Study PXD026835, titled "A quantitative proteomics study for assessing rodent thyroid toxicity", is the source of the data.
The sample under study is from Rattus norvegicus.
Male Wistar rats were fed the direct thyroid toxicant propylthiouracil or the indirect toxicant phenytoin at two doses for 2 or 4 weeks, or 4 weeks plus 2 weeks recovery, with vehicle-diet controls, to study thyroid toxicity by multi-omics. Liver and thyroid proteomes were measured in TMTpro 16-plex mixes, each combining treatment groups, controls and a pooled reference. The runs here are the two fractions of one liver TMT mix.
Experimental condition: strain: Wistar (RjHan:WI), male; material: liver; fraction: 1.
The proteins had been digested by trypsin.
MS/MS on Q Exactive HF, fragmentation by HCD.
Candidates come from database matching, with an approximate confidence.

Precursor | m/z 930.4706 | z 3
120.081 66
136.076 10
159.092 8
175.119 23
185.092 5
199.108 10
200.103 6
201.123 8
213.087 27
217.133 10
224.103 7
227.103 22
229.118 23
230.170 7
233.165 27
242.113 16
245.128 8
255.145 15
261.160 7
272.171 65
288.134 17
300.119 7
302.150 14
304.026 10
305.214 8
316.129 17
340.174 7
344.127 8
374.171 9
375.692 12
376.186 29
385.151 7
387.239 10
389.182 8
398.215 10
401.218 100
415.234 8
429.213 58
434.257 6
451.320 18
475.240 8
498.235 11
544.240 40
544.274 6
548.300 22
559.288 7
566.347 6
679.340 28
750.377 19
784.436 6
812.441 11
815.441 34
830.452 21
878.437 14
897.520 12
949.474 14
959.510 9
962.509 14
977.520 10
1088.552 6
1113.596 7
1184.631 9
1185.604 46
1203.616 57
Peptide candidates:
1) [+304.2071]-ENMAQALSPDMLATDLAYYLVR	fairly confident, 90%
PTMs: a TMTpro tag on the N-terminus
Formula: C117[13C]7H198N28[15N]2O38S2
Error: -7.2 ppm
Bond coverage: 11 of 21
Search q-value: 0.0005
Protein match: Argininosuccinate lyase (Asl, P20673)
Residues: 358-379
Organism: Rattus norvegicus
Measured neutral mass: 2788.390 Da
Order taken from the database: L7-L12, T14-D15, A17-V21
Marked peaks:
120.081 66 ?
136.076 10 immonium Y
159.092 8 ?
175.119 23 y1
185.092 5 ?
199.108 10 ?
200.103 6 ?
201.123 8 ?
213.087 27 ?
217.133 10 ?
224.103 7 ?
227.103 22 ?
229.118 23 ?
230.170 7 ?
233.165 27 ?
242.113 16 ?
245.128 8 ?
255.145 15 ?
261.160 7 ?
272.171 65 ?
288.134 17 ?
300.119 7 ?
302.150 14 ?
304.026 10 ?
305.214 8 tag ion
316.129 17 ?
340.174 7 ?
344.127 8 ?
374.171 9 ?
375.692 12 ?
376.186 29 ?
385.151 7 ?
387.239 10 ?
389.182 8 ?
398.215 10 ?
401.218 100 ?
415.234 8 ?
429.213 58 ?
434.257 6 b1
451.320 18 ?
475.240 8 ?
498.235 11 ?
544.240 40 ?
544.274 6 ?
548.300 22 b2
559.288 7 ?
566.347 6 ?
679.340 28 b3
750.377 19 b4
784.436 6 y6
812.441 11 ?
815.441 34 ?
830.452 21 ?
878.437 14 b5
897.520 12 y7
949.474 14 b6
959.510 9 ?
962.509 14 ?
977.520 10 ?
1088.552 6 ?
1113.596 7 y9
1184.631 9 y10
1185.604 46 ?
1203.616 57 ?